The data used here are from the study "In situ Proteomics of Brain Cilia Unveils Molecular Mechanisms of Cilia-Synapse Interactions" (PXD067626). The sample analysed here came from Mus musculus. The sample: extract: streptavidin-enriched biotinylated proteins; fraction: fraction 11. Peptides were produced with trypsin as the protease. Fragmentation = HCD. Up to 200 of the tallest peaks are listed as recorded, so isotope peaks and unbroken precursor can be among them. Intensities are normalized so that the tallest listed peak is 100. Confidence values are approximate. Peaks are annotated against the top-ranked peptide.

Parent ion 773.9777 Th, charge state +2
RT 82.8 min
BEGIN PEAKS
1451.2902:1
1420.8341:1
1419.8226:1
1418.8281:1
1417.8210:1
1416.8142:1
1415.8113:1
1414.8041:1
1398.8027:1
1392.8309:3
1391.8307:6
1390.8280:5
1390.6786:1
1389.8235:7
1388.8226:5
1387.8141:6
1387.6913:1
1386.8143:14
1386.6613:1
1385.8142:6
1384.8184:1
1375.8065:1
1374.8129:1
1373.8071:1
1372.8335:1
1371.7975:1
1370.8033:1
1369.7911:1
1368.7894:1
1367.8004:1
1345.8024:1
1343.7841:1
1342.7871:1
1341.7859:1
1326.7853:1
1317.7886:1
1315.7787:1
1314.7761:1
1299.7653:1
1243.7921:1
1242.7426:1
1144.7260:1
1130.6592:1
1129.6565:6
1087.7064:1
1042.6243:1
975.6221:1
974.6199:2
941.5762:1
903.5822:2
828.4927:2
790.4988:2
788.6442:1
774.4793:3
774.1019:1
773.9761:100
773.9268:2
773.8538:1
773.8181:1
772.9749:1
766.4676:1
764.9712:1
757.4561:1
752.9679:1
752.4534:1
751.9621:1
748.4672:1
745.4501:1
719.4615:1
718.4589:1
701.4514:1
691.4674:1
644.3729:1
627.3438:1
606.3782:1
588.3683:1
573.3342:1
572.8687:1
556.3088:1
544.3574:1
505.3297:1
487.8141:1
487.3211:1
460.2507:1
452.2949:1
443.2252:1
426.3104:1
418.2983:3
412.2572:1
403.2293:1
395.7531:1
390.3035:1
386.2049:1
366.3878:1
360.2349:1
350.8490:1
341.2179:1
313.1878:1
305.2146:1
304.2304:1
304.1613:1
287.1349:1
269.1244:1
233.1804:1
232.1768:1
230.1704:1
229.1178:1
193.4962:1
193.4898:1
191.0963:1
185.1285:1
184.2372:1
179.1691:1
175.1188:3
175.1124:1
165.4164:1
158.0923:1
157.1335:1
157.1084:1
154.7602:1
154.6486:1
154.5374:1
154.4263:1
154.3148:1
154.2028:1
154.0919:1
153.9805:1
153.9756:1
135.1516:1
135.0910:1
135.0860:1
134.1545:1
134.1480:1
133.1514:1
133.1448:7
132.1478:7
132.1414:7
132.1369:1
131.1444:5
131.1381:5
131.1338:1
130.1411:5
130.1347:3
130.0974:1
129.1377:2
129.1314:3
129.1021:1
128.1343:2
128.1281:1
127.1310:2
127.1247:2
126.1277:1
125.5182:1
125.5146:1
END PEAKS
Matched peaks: y1 +R at 175.1188 | y2 +E at 304.1613 | y3 +V at 403.2293 | y4 +G at 460.2507 | y5 +L at 573.3342 | y6 +A at 644.3729 | y7 +L at 757.4561 | y8 +A at 828.4927 | y9 +I at 941.5762 | y10 +T at 1042.6243 | y11 +S at 1129.6565 | b1 +(tmtpro)-L at 418.2983 | b2 +S at 505.3297 | b3 +T at 606.3782 | b4 +I at 719.4615 | b5 +A at 790.4988 | b6 +L at 903.5822 | b7 +A at 974.6199 | b8 +L at 1087.7064 | b9 +G at 1144.7260 | b10 +V at 1243.7921 | b11 +E at 1372.8335 | y1-H2O at 157.1084 | y1-NH3 at 158.0923 | y2-NH3 at 287.1349 | y3-NH3 at 386.2049 | y4-NH3 at 443.2252 | y5-NH3 at 556.3088 | y6-NH3 at 627.3438 | b2-H2O at 487.3211 | b3-H2O at 588.3683 | b4-H2O at 701.4514 | a1 at 390.3035 | a4 at 691.4674 | p-H2O^2+ at 764.9712 | p^2+ at 773.9761 | int. IA-CO at 157.1335 | int. IA at 185.1285 | int. VE at 229.1178 | int. ALGV at 341.2179 | whole tag at 305.2146 | reporter at 126.1277 | reporter at 127.1247 | reporter at 127.1310 | reporter at 128.1281 | reporter at 128.1343 | reporter at 129.1314 | reporter at 129.1377 | reporter at 130.1347 | reporter at 130.1411 | reporter at 131.1338 | reporter at 131.1381 | reporter at 131.1444 | reporter at 132.1369 | reporter at 132.1414 | reporter at 132.1478 | reporter at 133.1448 | reporter at 133.1514 | reporter at 134.1480 | reporter at 134.1545 | reporter at 135.1516 | p^2+ isotope at 774.4793 | b7 isotope at 975.6221 | y11 isotope at 1130.6592
Potential peptides:
* (tmtpro)-LSTIALALGVER	99%
Modified residues: a TMTpro tag on the N-terminus
Formula: C63[13C]7H124N16[15N]2O20
Share of listed intensity explained: 71%
Bond coverage: 11 of 11
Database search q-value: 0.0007
Precursor neutral mass: 1545.941 Da